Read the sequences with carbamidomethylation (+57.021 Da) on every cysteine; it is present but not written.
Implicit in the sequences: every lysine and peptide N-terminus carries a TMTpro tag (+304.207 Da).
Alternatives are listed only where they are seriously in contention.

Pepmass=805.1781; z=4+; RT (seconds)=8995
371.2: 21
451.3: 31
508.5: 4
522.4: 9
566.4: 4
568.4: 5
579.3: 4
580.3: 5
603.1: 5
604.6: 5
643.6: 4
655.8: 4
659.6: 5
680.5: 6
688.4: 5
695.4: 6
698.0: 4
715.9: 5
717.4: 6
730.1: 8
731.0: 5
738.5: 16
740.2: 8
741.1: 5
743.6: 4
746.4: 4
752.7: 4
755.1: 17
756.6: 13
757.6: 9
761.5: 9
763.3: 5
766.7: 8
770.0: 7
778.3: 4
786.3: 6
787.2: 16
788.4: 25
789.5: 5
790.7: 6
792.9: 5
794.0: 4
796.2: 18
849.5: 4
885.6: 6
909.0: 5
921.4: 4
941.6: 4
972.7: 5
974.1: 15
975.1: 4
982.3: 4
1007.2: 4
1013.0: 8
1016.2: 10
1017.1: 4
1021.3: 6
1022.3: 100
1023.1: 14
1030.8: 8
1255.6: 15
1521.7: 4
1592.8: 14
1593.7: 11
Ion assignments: 756.6 y6, 885.6 y7 +E, 972.7 y8 +S, 941.6 y17 2+, 796.2 b13 2+, 974.1 b16 2+ +QNL, 1030.8 b17 2+ +I, 738.5 y6-H2O
Proposed sequence: ADLNTITESSAALQNLIEGSEPILEER
Confidence in the match: 90%
Modified residues: only the fixed ones; Chemical formula: C131[13C]7H230N34[15N]2O51; Calculated mass: 3216.6686 Da; Neutral mass: 3216.683 Da; Order not fixed by the main ion series: A1-S10, A11-L13, Q14-L16, E18-G19, P22-R27

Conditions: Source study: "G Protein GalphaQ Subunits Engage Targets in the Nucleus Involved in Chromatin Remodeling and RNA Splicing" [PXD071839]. Organism(s): Homo sapiens. Recorded for this sample: strain: HEK293A; material: cells; extract: streptavidin pulldown of biotinylated proteins; multiplexed conditions: Galphaq(Q209L)-TurboID, Galphaq(wild type)-TurboID, TurboID-CaaX control. Enzymatic digestion was performed using trypsin. Data were collected with CID fragmentation on Orbitrap Fusion. Fragment tolerance: 0.5 m/z.